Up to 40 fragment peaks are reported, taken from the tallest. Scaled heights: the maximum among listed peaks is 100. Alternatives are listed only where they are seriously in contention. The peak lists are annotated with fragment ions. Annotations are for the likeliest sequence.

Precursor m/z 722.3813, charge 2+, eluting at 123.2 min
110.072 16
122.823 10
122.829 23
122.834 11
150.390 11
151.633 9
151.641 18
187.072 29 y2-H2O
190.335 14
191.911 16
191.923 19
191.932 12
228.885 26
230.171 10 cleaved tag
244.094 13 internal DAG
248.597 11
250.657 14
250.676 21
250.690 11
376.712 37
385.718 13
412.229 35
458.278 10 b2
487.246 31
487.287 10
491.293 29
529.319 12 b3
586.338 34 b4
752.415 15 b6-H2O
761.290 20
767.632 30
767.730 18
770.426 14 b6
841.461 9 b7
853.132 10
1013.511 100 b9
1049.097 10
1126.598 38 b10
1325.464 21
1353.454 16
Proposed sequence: (tmt)-LDAGPSAGDLIEG
Match confidence: secure
Molecular formula: C59[13C]4H103N14[15N]O23; Calculated mass: 1442.7456 Da; Intensity explained: 35%; Residues whose order the peaks leave open: L1-D2, P5-S6, G8-D9, I11-G13

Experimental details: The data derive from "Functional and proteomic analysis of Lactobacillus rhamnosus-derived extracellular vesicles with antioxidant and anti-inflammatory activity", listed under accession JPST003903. The sample comes from Lacticaseibacillus rhamnosus. Recorded for this sample: strain: BS-Pro-8 (KCTC 15876BP); material: bacterial vesicles (extracellular vesicles and cell-derived vesicles, pooled); method: TMT 6-plex, nano-LC C18, Orbitrap Exploris 480; tmt channels: extracellular vesicles and cell-derived vesicles. Proteins were proteolysed with trypsin. Dissociation method: HCD.